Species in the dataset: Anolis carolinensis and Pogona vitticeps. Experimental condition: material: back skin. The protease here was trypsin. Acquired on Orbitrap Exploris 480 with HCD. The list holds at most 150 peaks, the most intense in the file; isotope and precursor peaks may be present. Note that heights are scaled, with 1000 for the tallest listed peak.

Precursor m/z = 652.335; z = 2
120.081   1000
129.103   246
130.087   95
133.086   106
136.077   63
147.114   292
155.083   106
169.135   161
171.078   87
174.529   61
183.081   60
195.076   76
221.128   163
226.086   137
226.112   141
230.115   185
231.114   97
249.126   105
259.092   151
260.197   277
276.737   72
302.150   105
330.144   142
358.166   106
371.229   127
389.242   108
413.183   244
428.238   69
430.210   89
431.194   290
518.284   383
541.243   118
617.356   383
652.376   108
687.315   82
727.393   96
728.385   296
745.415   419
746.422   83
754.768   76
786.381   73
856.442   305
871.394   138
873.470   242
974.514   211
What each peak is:
ion	m/z
y1 +K	147.11
y2 +L	260.20
y3 +E	389.24
y4 +E	518.28
y5 +V	617.36
y6 +Q	745.42
y7 +Q	873.47
y8 +T	974.51
b3 +[-17.0265]-QAF	330.14
b4 +T	431.19
b6 +QQ	687.32
b7 +V	786.38
y1-H2O	129.10
y1-NH3	130.09
y3-H2O	371.23
y6-H2O	727.39
y6-NH3	728.39
y7-NH3	856.44
y7-H2O++	428.24
b4-H2O	413.18
b5-H2O	541.24
a2	155.08
a3	302.15
int FT-CO	221.13
int TQ	230.12
int FT-H2O	231.11
int FT	249.13
int EE	259.09
F immonium	120.08
y6 iso1	746.42
Hits: {"[-17.0265]-QAFTQQVEELK": "99%"}
Molecular formula: C58H90N14O20 | Intensity explained: 81% | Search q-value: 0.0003 | Measured neutral mass: 1302.655 Da